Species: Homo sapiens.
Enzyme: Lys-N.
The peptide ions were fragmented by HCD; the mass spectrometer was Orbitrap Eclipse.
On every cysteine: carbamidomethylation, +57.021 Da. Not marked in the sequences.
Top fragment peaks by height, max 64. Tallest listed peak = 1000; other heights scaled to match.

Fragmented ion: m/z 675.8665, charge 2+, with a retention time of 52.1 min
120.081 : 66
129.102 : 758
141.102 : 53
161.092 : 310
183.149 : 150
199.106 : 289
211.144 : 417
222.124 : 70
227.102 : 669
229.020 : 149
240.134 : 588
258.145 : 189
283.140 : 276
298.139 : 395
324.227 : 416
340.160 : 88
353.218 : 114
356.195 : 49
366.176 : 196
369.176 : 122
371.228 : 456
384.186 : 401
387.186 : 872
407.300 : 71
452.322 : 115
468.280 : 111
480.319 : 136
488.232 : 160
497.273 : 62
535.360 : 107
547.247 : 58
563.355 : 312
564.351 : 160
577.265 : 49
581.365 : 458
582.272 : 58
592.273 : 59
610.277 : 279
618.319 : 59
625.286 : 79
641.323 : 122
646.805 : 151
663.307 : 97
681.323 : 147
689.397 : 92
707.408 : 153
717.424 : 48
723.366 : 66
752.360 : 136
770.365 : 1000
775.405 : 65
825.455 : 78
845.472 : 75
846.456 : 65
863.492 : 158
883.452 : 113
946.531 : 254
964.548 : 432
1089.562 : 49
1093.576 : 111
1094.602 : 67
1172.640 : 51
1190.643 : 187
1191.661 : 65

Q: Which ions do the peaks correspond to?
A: 161.092 [y2], 387.186 [y4], 488.232 [y5], 770.365 [y8], 883.452 [y9], 1093.576 [y11], 258.145 [b2], 468.280 [b4], 581.365 [b5], 863.492 [b8], 964.548 [b9], 1190.643 [b11], 369.176 [y4-H2O], 752.360 [y8-H2O], 240.134 [b2-H2O], 563.355 [b5-H2O], 717.424 [b7-H2O], 845.472 [b8-H2O], 846.456 [b8-NH3], 946.531 [b9-H2O], 1172.640 [b11-H2O], 183.149 [internal PL-CO], 199.106 [internal TP], 211.144 [internal PL], 227.102 [internal PE], 283.140 [internal PGQ], 298.139 [internal PEA], 324.227 [internal PLL], 384.186 [internal PGQT], 452.322 [internal KPLL], 610.277 [internal PGQTPE]

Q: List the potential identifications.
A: EKPLLPGQTPEAA - near certain, 98%

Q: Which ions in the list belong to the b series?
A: b2, b4, b5, b8, b9 and b11.

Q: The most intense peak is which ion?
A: The peak at m/z 770.365 belongs to y8, i.e. the last 8 residues (PGQTPEAA), charge 1+.